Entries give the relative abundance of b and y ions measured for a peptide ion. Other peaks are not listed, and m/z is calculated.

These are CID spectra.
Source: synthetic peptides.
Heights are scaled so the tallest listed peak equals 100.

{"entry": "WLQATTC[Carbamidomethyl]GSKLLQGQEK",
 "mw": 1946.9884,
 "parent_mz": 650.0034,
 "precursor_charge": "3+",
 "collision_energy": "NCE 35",
 "ions": {"202.6106": [1, "y3 2+"],"276.1554": [1, "y2"],"295.1506": [1, "y5 2+"],"300.1707": [9, "b2"],"351.6927": [1, "y6 2+"],"404.2140": [1, "y3"],"408.2347": [1, "y7 2+"],"428.2292": [6, "b3"],"461.2354": [4, "y4"],"472.2822": [9, "y8 2+"],"499.2664": [4, "b4"],"515.7982": [2, "y9 2+"],"544.3090": [8, "y10 2+"],"567.2740": [2, "b10 2+"],"589.2940": [7, "y5"],"600.3140": [5, "b5"],"623.8161": [6, "b11 2+"],"624.3243": [8, "y11 2+"],"674.8481": [10, "y12 2+"],"680.3581": [2, "b12 2+"],"701.3617": [2, "b6"],"702.3781": [6, "y6"],"725.3719": [18, "y13 2+"],"744.3874": [4, "b13 2+"],"760.8905": [49, "y14 2+"],"815.4622": [7, "y7"],"824.9198": [100, "y15 2+"],"836.9274": [3, "b15 2+"],"861.3923": [3, "b7"],"881.4618": [15, "y16 2+"],"901.4487": [4, "b16 2+"],"918.4138": [1, "b8"],"943.5571": [1, "y8"],"1005.4459": [1, "b9"],"1030.5891": [1, "y9"],"1087.6106": [1, "y10"],"1133.5408": [1, "b10"],"1246.6249": [1, "b11"],"1247.6412": [1, "y11"],"1348.6890": [1, "y12"],"1359.7090": [1, "b12"],"1520.7737": [1, "y14"]}}

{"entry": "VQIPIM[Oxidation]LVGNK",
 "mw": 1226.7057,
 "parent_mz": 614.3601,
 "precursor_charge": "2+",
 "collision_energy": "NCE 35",
 "ions": {"228.1343": [33, "b2"],"261.1557": [1, "y2"],"265.6685": [1, "y5 2+"],"318.1772": [9, "y3"],"339.1862": [1, "y6 2+"],"341.2183": [22, "b3"],"417.2456": [2, "y4"],"438.2711": [1, "b4"],"444.2546": [3, "y8 2+"],"500.7966": [14, "y9 2+"],"530.3297": [2, "y5"],"551.3552": [3, "b5"],"564.8259": [2, "y10 2+"],"677.3651": [3, "y6"],"698.3906": [1, "b6"],"790.4492": [1, "y7"],"811.4746": [2, "b7"],"887.5019": [100, "y8"],"910.5430": [11, "b8"],"967.5645": [2, "b9"],"1000.5859": [34, "y9"],"1081.6074": [3, "b10"],"1128.6445": [1, "y10"]}}

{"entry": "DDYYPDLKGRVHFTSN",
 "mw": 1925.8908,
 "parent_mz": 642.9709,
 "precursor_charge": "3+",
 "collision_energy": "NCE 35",
 "ions": {"220.0928": [3, "y2"],"231.0612": [3, "b2"],"303.1375": [1, "y5 2+"],"321.1405": [2, "y3"],"394.1245": [24, "b3"],"459.2330": [1, "y8 2+"],"468.2089": [3, "y4"],"505.7269": [1, "b8 2+"],"523.2805": [1, "y9 2+"],"534.2377": [1, "b9 2+"],"557.1878": [9, "b4"],"605.2678": [11, "y5"],"612.2882": [2, "b10 2+"],"661.8224": [1, "b11 2+"],"685.8624": [100, "y12 2+"],"704.3362": [1, "y6"],"730.3519": [13, "b12 2+"],"767.3940": [50, "y13 2+"],"803.8860": [12, "b13 2+"],"848.9257": [91, "y14 2+"],"854.4099": [25, "b14 2+"],"860.4373": [1, "y7"],"882.3516": [1, "b7"],"897.9259": [24, "b15 2+"],"906.4392": [3, "y15 2+"],"917.4588": [3, "y8"],"1010.4465": [1, "b8"],"1045.5537": [1, "y9"],"1067.4680": [1, "b9"],"1158.6378": [1, "y10"],"1223.5691": [1, "b10"],"1273.6648": [1, "y11"],"1322.6376": [1, "b11"],"1370.7175": [1, "y12"],"1459.6964": [1, "b12"]}}

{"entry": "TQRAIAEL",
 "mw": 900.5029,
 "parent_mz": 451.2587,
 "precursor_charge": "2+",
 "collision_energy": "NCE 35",
 "ions": {"132.1019": [4, "y1"],"229.1295": [1, "b4 2+"],"230.1135": [6, "b2"],"261.1445": [9, "y2"],"285.6715": [1, "b5 2+"],"321.1901": [3, "b6 2+"],"332.1816": [19, "y3"],"385.7114": [100, "b7 2+"],"400.7349": [1, "y7 2+"],"445.2657": [1, "y4"],"457.2518": [3, "b4"],"516.3028": [3, "y5"],"570.3358": [57, "b5"],"641.3729": [49, "b6"],"672.4039": [15, "y6"],"770.4155": [46, "b7"],"800.4625": [1, "y7"]}}

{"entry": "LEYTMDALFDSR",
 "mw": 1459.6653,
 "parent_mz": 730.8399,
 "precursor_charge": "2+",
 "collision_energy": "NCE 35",
 "ions": {"243.1339": [30, "b2"],"262.1510": [36, "y2"],"377.1779": [37, "y3"],"406.1973": [17, "b3"],"412.2009": [1, "y7 2+"],"477.7211": [2, "y8 2+"],"507.2449": [20, "b4"],"524.2463": [92, "y4"],"528.2449": [3, "y9 2+"],"637.3304": [46, "y5"],"638.2854": [62, "b5"],"708.3675": [35, "y6"],"753.3124": [10, "b6"],"823.3945": [69, "y7"],"824.3495": [100, "b7"],"937.4335": [27, "b8"],"954.4349": [32, "y8"],"1055.4827": [28, "y9"],"1084.5020": [6, "b9"],"1199.5289": [6, "b10"],"1218.5459": [21, "y10"],"1286.5609": [1, "b11"],"1347.5885": [1, "y11"]}}

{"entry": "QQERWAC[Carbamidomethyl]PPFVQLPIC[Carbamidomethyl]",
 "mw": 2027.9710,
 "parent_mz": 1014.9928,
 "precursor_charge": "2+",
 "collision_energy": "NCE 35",
 "ions": {"292.1326": [1, "y2"],"386.1670": [1, "b3"],"389.1853": [34, "y3"],"502.2694": [15, "y4"],"542.2681": [2, "b4"],"577.2640": [1, "b9 2+"],"630.3279": [8, "y5"],"700.3324": [4, "b11 2+"],"728.3475": [3, "b5"],"729.3964": [10, "y6"],"764.3617": [8, "b12 2+"],"799.3846": [21, "b6"],"820.9037": [24, "b13 2+"],"822.4129": [8, "y13 2+"],"869.4301": [13, "b14 2+"],"876.4648": [5, "y7"],"886.9342": [3, "y14 2+"],"950.9635": [6, "y15 2+"],"959.4152": [83, "b7"],"973.5176": [9, "y8"],"1056.4680": [5, "b8"],"1070.5703": [100, "y9"],"1153.5208": [1, "b9"],"1230.6010": [18, "y10"],"1300.5891": [14, "b10"],"1301.6381": [13, "y11"],"1399.6576": [21, "b11"],"1487.7174": [2, "y12"],"1527.7162": [14, "b12"],"1640.8002": [36, "b13"],"1643.8185": [2, "y13"],"1737.8530": [1, "b14"],"1772.8611": [1, "y14"],"1850.9370": [1, "b15"]}}

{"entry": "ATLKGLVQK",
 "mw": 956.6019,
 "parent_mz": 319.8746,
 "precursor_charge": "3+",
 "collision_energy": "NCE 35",
 "ions": {"138.0893": [1, "y2 2+"],"147.1128": [6, "y1"],"173.0921": [18, "b2"],"187.6235": [3, "y3 2+"],"236.1499": [1, "b5 2+"],"244.1656": [1, "y4 2+"],"272.6763": [1, "y5 2+"],"275.1714": [6, "y2"],"286.1761": [1, "b3"],"292.6920": [6, "b6 2+"],"336.7238": [4, "y6 2+"],"342.2262": [1, "b7 2+"],"374.2398": [9, "y3"],"393.2658": [100, "y7 2+"],"406.2554": [4, "b8 2+"],"414.2711": [3, "b4"],"443.7896": [41, "y8 2+"],"471.2926": [1, "b5"],"487.3239": [1, "y4"],"544.3453": [3, "y5"],"584.3766": [4, "b6"],"672.4403": [1, "y6"],"683.4450": [1, "b7"]}}

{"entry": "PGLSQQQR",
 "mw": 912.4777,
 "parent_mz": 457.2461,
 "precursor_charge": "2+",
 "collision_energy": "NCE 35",
 "ions": {"155.0815": [35, "b2"],"175.1190": [40, "y1"],"268.1656": [34, "b3"],"280.1510": [7, "y4 2+"],"303.1775": [19, "y2"],"323.6670": [15, "y5 2+"],"355.1976": [8, "b4"],"380.2090": [63, "y6 2+"],"408.7198": [60, "y7 2+"],"431.2361": [91, "y3"],"483.2562": [18, "b5"],"559.2947": [50, "y4"],"611.3148": [22, "b6"],"646.3267": [100, "y5"],"739.3734": [8, "b7"],"759.4108": [38, "y6"],"816.4323": [51, "y7"]}}